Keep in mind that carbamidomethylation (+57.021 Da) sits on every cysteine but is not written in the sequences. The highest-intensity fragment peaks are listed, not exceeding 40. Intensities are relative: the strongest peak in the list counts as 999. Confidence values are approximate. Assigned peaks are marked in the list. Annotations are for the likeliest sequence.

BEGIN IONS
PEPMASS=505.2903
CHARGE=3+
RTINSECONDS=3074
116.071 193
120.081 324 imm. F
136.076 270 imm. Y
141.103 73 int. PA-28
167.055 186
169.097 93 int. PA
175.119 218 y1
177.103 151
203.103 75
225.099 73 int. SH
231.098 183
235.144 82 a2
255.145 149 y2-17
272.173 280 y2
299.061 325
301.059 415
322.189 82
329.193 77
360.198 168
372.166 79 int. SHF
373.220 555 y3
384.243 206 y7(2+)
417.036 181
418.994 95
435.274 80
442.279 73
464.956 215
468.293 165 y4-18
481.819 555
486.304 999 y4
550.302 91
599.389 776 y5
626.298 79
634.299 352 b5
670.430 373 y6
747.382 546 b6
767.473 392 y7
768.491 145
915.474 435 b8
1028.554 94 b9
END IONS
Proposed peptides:
* YVSHFLPALLTPR: 99%
PTMs: none; Chemical formula: C73H112N18O17; Monoisotopic mass: 1512.8453 Da; Precursor mass error: +2.5 ppm; Share of listed intensity explained: 66%; Backbone bonds with an ion: 8 of 12; Organism: Homo sapiens; Precursor neutral mass: 1512.849 Da

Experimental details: Sample species: Homo sapiens. Fragmentation type: HCD.